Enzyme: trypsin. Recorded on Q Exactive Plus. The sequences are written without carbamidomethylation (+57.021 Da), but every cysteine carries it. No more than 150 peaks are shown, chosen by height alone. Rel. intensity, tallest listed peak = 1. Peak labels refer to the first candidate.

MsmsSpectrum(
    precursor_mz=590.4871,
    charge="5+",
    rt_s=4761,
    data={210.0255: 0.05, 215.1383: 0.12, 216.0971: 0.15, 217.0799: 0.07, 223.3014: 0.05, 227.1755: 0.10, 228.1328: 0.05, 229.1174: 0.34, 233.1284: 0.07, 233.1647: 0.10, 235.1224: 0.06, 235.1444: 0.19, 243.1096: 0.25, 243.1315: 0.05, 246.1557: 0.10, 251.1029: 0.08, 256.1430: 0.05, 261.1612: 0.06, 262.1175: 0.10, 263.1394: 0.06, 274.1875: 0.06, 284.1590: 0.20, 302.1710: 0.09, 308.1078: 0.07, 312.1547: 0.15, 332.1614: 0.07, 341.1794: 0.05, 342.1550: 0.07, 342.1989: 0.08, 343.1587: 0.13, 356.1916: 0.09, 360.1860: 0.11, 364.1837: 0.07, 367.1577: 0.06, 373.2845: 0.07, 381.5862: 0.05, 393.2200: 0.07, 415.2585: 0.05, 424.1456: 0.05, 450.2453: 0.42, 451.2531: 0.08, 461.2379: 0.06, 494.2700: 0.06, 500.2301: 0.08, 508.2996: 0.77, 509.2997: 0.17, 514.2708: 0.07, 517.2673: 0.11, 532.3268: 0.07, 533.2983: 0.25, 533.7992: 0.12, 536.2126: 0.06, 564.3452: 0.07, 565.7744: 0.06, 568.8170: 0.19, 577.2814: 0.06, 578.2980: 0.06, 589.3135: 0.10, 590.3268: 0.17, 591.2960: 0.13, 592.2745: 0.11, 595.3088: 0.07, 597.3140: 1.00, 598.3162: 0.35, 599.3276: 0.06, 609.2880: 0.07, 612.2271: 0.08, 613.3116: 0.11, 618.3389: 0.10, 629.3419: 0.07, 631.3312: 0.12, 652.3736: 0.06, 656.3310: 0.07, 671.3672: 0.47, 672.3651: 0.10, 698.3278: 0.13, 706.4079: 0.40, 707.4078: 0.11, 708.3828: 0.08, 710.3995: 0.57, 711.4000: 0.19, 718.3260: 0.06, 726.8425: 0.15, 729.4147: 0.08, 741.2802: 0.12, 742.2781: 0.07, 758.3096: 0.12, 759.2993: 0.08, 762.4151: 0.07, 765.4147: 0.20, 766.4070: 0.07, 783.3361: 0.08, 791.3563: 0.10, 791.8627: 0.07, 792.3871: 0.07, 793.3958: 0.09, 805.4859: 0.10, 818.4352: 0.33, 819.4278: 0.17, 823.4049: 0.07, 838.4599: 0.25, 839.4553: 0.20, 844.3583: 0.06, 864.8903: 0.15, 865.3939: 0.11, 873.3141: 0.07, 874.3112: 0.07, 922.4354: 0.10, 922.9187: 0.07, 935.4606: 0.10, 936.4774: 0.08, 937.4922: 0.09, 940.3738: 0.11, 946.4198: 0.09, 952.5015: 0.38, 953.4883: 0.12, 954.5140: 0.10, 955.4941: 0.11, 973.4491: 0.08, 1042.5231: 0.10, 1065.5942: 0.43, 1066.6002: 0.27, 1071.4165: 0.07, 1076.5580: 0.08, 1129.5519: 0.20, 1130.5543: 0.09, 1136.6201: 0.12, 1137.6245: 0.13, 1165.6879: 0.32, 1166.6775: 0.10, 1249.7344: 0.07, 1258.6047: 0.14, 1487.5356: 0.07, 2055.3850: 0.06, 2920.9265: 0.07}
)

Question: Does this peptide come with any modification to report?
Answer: Nope.

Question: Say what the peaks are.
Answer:
ion	m/z
y2	274.1875
b3-H2O	284.1590
b3	302.1710
b4	415.2585
y4	508.2996
y4 isotope	509.2997
b6-H2O	613.3116
b6	631.3312
y5	671.3672
y5 isotope	672.3651
y11++	698.3278
y12-NH3++	718.3260
y12++	726.8425
y13++	791.3563
y13++ isotope	791.8627
y6	818.4352
y14++	864.8903
y14++ isotope	865.3939
y7	955.4941
y8	1042.5231
y9	1129.5519
y9 isotope	1130.5543
y10	1258.6047

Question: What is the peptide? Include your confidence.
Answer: STLIDTLFNTNFEGHESSHFYPHVR (prob. 0.99)
Probable co-eluting peptide: DLNQLFGFAR (2+, m/z 590.81): b2 229.1174, y2 246.1557, b3 343.1587, y4 450.2453, y5 597.3140, y6 710.3995, y7 838.4599, b8 935.4606, y8 952.5015